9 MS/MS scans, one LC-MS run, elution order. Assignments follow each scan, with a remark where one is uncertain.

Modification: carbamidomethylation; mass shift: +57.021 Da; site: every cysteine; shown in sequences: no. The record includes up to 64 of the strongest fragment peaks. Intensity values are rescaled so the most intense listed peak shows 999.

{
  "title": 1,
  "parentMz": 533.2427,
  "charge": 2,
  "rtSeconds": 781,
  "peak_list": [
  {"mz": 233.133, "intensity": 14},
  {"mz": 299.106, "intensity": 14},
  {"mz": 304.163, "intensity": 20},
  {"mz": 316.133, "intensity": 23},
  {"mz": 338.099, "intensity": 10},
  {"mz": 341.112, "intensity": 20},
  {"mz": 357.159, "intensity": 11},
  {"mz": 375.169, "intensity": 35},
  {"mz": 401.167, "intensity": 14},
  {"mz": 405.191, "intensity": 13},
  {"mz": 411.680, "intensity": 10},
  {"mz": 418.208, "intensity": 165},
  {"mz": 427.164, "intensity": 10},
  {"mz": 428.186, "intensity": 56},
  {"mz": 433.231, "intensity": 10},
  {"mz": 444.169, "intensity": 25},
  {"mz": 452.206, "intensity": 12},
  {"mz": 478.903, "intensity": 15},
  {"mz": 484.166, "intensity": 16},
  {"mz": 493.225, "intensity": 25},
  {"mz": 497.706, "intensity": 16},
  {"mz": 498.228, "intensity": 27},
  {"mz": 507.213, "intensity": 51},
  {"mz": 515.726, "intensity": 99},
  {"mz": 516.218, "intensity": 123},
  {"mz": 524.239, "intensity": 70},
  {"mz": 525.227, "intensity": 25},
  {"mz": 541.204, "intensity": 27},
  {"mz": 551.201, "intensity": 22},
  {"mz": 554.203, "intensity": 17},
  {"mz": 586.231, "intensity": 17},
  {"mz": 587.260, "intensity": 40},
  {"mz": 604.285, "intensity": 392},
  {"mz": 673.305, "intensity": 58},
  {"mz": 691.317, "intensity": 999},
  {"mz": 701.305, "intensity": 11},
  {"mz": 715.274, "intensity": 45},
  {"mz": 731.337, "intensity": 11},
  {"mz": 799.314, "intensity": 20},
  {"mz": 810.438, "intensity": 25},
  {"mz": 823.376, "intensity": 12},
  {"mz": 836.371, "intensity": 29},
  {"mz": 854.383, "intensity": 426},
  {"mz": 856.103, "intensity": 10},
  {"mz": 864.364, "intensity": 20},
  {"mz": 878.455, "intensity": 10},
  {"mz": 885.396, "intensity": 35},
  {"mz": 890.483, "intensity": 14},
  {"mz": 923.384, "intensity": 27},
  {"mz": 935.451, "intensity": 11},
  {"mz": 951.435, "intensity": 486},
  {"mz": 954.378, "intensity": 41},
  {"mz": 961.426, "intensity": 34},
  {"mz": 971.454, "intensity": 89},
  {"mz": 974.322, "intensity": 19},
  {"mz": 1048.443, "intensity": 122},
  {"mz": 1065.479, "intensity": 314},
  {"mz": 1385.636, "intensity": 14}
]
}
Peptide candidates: {"NPYSWNER": "99%"}
Modifications: none; Elemental formula: C47H64N14O15; Bonds covered: 6 of 7
Fragment assignments: {"y2": 304.163, "b3-H2O": 357.159, "b3": 375.169, "y3": 418.208, "precursor-H2O²⁺": 524.239, "y4-NH3": 587.260, "y4": 604.285, "y5-H2O": 673.305, "y5": 691.317, "y6-H2O": 836.371, "y6": 854.383, "y7": 951.435, "precursor": 1065.479}

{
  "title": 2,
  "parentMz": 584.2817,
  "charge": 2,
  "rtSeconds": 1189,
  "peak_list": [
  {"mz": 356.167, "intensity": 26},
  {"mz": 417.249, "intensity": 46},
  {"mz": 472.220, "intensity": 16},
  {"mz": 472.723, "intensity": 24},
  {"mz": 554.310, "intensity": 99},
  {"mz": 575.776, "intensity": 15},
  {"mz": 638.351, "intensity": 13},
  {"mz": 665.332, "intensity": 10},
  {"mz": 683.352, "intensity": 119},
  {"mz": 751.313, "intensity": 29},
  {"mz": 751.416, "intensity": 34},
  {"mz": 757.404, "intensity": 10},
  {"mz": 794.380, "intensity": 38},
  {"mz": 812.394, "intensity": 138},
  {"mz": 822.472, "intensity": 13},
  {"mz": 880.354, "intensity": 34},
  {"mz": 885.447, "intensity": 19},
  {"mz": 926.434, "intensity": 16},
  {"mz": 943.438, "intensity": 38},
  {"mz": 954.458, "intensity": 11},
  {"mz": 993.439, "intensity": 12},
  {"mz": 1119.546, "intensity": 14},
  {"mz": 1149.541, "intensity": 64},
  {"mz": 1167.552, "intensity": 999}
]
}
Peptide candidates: {"[Gln->pyro-Glu]-QLMEEHEIR": "99%"}
Modifications: cyclisation to pyroglutamate on the N-terminus; Elemental formula: C49H78N14O17S; Bonds covered: 7 of 8
Fragment assignments: {"b3": 356.167, "y3": 417.249, "y7²⁺": 472.220, "y4": 554.310, "y5": 683.352, "b6": 751.313, "y6-H2O": 794.380, "y6": 812.394, "b7": 880.354, "y7": 943.438, "b8": 993.439, "precursor": 1167.552}

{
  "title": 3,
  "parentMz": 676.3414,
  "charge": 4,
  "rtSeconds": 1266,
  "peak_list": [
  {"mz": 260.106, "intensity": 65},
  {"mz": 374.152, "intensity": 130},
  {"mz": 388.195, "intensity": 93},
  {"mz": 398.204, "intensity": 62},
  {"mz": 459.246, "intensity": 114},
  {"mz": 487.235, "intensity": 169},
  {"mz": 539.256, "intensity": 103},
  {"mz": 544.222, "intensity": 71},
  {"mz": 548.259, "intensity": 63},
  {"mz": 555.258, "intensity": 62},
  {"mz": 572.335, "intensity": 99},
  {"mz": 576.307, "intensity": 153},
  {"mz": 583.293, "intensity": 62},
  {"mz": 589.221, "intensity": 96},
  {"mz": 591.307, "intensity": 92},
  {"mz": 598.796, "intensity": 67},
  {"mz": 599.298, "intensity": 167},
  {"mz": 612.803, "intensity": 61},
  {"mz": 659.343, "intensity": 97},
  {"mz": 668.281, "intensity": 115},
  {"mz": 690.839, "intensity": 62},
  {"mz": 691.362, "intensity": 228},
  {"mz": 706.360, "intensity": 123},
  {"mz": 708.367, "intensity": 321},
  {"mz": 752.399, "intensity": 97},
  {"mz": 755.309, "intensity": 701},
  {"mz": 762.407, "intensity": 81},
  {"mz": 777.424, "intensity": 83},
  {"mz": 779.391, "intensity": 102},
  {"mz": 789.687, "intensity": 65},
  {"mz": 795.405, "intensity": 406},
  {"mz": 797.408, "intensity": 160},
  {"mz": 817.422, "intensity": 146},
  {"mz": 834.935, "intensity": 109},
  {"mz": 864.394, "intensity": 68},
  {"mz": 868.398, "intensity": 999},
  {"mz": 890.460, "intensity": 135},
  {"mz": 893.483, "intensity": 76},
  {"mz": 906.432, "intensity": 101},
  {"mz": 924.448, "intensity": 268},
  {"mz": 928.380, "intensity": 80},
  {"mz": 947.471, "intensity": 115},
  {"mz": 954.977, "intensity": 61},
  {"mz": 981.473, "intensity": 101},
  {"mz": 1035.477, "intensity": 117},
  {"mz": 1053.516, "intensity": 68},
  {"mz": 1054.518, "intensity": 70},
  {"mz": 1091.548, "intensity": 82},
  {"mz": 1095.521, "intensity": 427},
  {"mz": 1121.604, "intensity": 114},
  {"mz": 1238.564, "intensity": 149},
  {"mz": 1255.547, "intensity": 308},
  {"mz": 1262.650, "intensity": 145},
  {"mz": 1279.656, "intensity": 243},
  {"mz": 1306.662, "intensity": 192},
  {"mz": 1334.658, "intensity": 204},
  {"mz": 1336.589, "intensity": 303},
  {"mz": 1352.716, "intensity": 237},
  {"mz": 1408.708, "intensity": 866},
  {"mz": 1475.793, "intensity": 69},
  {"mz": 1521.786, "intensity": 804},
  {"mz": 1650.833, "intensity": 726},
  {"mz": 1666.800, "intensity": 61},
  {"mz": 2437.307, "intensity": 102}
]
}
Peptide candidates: {"VLDKENITHTQELEQESNQFATK": "90%"}
Modifications: none; Elemental formula: C115H184N32O43; Bonds covered: 8 of 22
Fragment assignments: {"y7²⁺": 398.204, "b10²⁺": 576.307, "y6": 708.367, "b13-H2O²⁺": 752.399, "y7": 795.405, "y8-H2O": 906.432, "y8": 924.448, "y9-NH3": 1035.477, "b11-NH3": 1262.650, "b11": 1279.656, "b12": 1408.708, "b13": 1521.786, "b14": 1650.833}

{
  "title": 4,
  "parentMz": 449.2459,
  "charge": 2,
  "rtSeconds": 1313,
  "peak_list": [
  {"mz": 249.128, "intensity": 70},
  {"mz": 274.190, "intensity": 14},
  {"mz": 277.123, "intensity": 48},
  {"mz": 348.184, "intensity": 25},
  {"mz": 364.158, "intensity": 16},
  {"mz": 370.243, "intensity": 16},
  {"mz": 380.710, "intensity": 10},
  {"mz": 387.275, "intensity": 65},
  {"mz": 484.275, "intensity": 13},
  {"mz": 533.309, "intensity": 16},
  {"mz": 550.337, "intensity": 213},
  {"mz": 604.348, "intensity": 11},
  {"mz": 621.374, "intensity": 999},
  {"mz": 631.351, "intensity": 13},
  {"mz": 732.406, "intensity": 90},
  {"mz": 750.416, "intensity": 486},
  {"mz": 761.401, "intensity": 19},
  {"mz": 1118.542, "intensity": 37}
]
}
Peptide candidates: {"FEAYLVR": "99%"}
Modifications: none; Elemental formula: C43H64N10O11; Bonds covered: 5 of 6; Protein match: Cytochrome b (cob, A0A222AK31); Taxon: Phytophthora nicotianae
Fragment assignments: {"a2": 249.128, "y2": 274.190, "b2": 277.123, "y3-NH3": 370.243, "y3": 387.275, "y4-NH3": 533.309, "y4": 550.337, "y5-NH3": 604.348, "y5": 621.374, "y6-H2O": 732.406, "y6": 750.416}

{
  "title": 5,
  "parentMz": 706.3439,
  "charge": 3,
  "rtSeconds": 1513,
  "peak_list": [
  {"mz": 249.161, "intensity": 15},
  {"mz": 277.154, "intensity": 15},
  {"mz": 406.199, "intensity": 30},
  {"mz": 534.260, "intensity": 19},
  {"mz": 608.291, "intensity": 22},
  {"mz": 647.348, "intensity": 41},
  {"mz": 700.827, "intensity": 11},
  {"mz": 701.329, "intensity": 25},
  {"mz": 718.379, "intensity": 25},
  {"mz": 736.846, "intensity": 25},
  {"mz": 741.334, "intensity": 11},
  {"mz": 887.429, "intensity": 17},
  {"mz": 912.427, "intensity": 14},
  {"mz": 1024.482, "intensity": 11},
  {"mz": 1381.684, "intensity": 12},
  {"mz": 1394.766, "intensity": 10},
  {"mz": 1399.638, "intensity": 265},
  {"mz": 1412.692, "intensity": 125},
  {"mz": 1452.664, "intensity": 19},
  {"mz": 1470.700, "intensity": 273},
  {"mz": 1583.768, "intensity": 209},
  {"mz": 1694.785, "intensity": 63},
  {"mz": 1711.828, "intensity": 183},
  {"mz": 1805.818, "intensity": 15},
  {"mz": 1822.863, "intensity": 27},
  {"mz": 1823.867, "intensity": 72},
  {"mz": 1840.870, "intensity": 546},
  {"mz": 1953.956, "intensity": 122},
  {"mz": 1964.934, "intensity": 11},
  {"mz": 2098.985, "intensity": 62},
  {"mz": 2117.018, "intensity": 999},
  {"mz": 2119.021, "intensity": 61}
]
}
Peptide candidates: {"YLEQLAPMFHSSHSVNEK": "90%"}
Modifications: none; Elemental formula: C94H141N25O29S; Bonds covered: 8 of 17
Fragment assignments: {"a2": 249.161, "b2": 277.154, "b3": 406.199, "b4": 534.260, "b5": 647.348, "b6": 718.379, "y8": 887.429, "b16-H2O²⁺": 912.427, "y9": 1024.482, "y12": 1399.638, "y13-H2O": 1452.664, "y13": 1470.700, "y14": 1583.768, "y15-NH3": 1694.785, "y15": 1711.828, "y16-H2O": 1822.863, "b16-H2O": 1823.867, "y16": 1840.870, "y17": 1953.956, "precursor": 2117.018}

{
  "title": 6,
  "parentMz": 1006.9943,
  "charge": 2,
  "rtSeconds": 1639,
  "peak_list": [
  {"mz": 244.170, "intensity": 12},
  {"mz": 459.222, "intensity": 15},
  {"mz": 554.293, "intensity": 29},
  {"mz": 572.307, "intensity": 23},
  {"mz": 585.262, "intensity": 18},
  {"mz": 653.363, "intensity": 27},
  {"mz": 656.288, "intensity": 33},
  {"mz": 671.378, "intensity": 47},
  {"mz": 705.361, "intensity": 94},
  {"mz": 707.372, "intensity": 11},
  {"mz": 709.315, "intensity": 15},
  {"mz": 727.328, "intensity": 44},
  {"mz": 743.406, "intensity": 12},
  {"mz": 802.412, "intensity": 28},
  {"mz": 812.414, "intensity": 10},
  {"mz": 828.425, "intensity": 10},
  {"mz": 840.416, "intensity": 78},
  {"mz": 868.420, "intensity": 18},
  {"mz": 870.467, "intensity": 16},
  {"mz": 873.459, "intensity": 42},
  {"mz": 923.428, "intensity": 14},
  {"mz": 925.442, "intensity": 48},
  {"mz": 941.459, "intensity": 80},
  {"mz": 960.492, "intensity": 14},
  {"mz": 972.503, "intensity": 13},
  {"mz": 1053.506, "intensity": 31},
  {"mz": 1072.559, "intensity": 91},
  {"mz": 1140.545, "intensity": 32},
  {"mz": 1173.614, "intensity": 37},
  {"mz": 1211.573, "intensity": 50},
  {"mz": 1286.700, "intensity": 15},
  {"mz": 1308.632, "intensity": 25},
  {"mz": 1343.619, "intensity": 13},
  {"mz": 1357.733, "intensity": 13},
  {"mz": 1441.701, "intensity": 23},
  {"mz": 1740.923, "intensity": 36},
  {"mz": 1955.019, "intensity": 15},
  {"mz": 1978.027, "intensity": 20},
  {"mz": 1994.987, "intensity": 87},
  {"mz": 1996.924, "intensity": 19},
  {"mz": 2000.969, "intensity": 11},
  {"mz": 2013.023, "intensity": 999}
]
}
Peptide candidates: {"SGAAATIVMASQGYPNSYPK": "99%"}
Modifications: none; Elemental formula: C88H137N23O29S; Bonds covered: 11 of 19
Fragment assignments: {"y2": 244.170, "b6": 459.222, "b7-H2O": 554.293, "b7": 572.307, "b8-H2O": 653.363, "b8": 671.378, "y6": 705.361, "b9": 802.412, "y15²⁺": 828.425, "y7": 868.420, "b10": 873.459, "y8": 925.442, "b11": 960.492, "y9": 1053.506, "y10": 1140.545, "y11": 1211.573, "b14": 1308.632, "y13": 1441.701}

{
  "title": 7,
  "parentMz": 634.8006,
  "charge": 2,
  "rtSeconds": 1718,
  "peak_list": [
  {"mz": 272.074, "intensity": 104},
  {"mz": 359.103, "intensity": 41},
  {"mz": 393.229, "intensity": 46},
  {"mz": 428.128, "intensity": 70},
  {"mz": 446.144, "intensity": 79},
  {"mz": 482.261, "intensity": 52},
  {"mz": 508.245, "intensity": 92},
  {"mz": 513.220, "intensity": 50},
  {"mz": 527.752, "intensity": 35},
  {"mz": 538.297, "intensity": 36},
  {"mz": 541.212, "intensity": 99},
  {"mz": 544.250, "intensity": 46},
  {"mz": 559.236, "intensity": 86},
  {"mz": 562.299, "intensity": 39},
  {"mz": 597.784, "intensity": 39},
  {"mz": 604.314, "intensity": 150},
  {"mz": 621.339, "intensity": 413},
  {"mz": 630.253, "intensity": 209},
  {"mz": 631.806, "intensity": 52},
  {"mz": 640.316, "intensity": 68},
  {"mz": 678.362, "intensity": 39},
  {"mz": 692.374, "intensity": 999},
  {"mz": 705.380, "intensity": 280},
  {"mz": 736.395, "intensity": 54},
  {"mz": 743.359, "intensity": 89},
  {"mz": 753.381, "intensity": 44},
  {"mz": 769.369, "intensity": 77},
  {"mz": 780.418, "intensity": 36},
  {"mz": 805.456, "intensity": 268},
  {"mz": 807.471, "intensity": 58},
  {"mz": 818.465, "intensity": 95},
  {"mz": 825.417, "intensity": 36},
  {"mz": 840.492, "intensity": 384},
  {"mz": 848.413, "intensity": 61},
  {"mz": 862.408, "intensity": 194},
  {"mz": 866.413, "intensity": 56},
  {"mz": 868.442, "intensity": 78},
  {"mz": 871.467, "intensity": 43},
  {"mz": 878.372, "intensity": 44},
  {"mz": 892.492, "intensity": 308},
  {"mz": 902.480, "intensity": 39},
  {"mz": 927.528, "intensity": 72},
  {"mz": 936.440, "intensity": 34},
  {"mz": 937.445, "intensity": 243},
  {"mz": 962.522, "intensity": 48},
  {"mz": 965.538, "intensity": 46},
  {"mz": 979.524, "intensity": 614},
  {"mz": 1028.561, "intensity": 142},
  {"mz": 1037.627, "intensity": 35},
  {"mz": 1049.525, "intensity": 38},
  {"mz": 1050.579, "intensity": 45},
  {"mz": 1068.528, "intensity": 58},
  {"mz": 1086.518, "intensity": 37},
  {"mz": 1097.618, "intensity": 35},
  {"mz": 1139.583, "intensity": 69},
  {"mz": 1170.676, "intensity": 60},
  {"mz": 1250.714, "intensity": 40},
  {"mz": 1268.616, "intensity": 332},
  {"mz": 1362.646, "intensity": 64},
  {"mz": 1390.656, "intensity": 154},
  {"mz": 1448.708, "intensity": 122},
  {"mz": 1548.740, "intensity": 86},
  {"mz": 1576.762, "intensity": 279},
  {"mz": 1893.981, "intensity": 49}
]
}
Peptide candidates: {"ECSSLALDAFR": "99%"}
Modifications: only the fixed ones; Elemental formula: C53H85N15O19S; Bonds covered: 7 of 10
Fragment assignments: {"b2-H2O": 272.074, "b3-H2O": 359.103, "y3": 393.229, "y4": 508.245, "y5-NH3": 604.314, "y5": 621.339, "b6-H2O": 630.253, "y6": 692.374, "y7": 805.456, "y8": 892.492, "y9": 979.524}

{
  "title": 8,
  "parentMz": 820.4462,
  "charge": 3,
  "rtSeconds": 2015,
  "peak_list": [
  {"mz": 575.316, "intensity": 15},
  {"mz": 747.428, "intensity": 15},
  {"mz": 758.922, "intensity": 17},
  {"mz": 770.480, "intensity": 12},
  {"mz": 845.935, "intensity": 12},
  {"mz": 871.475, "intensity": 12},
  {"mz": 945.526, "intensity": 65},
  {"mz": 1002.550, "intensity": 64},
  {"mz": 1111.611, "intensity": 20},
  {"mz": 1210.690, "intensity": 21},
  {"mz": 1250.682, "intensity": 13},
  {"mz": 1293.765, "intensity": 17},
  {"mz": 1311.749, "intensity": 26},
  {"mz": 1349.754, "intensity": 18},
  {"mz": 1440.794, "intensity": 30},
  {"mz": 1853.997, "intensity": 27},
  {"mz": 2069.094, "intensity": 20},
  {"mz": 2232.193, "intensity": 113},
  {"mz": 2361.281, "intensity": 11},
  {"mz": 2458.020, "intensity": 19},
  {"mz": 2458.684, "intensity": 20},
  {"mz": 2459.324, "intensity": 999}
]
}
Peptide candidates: {"VKYDVLFLASHDEATPIGLVGSK": "60%"}
Fragment assignments: {"y8": 770.480, "y17²⁺": 871.475, "y20": 2069.094, "y21": 2232.193, "precursor": 2459.324}

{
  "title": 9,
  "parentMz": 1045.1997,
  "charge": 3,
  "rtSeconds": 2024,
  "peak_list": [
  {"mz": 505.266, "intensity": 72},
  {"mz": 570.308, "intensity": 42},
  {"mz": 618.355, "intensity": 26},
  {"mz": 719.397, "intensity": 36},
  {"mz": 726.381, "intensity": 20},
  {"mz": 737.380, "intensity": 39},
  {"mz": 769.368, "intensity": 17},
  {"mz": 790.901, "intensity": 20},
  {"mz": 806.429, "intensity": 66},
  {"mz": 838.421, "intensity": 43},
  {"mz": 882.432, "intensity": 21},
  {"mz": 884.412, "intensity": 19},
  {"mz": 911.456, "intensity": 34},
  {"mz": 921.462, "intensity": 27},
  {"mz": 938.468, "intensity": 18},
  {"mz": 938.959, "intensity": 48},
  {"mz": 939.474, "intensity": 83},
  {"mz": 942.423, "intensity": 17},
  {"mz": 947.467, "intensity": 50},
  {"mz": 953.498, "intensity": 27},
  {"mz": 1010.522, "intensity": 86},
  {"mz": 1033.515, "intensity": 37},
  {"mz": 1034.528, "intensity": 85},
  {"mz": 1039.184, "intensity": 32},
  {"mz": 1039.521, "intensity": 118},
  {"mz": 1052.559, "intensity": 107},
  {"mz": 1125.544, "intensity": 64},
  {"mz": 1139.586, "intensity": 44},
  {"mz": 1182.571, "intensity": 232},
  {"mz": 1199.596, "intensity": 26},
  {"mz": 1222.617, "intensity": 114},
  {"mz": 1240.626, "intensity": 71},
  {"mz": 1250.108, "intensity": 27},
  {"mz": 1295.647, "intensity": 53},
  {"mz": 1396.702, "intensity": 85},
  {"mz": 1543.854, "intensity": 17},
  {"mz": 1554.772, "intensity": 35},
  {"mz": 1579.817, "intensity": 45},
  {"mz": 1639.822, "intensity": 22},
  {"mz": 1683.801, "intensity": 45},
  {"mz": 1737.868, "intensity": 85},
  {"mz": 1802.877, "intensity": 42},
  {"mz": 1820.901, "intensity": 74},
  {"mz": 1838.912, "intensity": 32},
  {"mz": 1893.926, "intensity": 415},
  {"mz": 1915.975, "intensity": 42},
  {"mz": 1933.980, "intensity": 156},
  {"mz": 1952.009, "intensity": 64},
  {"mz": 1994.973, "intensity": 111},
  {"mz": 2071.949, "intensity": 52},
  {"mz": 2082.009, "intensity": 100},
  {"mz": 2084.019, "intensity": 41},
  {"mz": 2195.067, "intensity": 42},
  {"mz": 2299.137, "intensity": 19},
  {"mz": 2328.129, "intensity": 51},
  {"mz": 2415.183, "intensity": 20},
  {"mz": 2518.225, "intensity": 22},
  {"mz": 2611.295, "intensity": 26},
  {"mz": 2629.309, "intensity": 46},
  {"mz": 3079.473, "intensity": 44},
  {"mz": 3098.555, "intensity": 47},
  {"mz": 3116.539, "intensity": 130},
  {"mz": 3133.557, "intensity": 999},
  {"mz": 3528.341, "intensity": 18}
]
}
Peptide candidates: {"NWVHSITTISTPNQGTTLGDGFSTIGDSVK": "90%"}
Modifications: none; Elemental formula: C136H213N37O48; Bonds covered: 18 of 29
Fragment assignments: {"y5": 505.266, "y6": 618.355, "y7": 719.397, "b13²⁺": 726.381, "b6": 737.380, "y16-NH3²⁺": 769.368, "y8": 806.429, "b7": 838.421, "b17-NH3²⁺": 911.456, "b8-H2O": 921.462, "y19-H2O²⁺": 938.468, "y19-NH3²⁺": 938.959, "b8": 939.474, "y19²⁺": 947.467, "y9": 953.498, "y10": 1010.522, "precursor-H2O³⁺": 1039.184, "precursor-NH3³⁺": 1039.521, "b9": 1052.559, "y11": 1125.544, "b10": 1139.586, "y12": 1182.571, "b11-H2O": 1222.617, "b11": 1240.626, "b24-NH3²⁺": 1250.108, "y13": 1295.647, "y14": 1396.702, "y16": 1554.772, "b14": 1579.817, "b16": 1737.868, "b17-H2O": 1820.901, "b17": 1838.912, "y19": 1893.926, "b18-H2O": 1933.980, "b18": 1952.009, "y20": 1994.973, "y21": 2082.009, "y22": 2195.067, "b22": 2328.129, "b23": 2415.183, "b25-H2O": 2611.295, "b25": 2629.309, "precursor": 3133.557}

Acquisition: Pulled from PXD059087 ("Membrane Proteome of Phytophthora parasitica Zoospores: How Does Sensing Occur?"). The biological source of the sample is Phytophthora nicotianae. Experimental condition: material: zoospore flagella membrane fraction; time: zoospore stage; medium: V8 liquid medium, then 2% water agar for 7 days, zoospores released in water; extract: membrane-enriched (Mem-PER), SDS-PAGE gel band in-gel tryptic digest. Protease used: trypsin. Spectra were acquired on timsTOF Pro.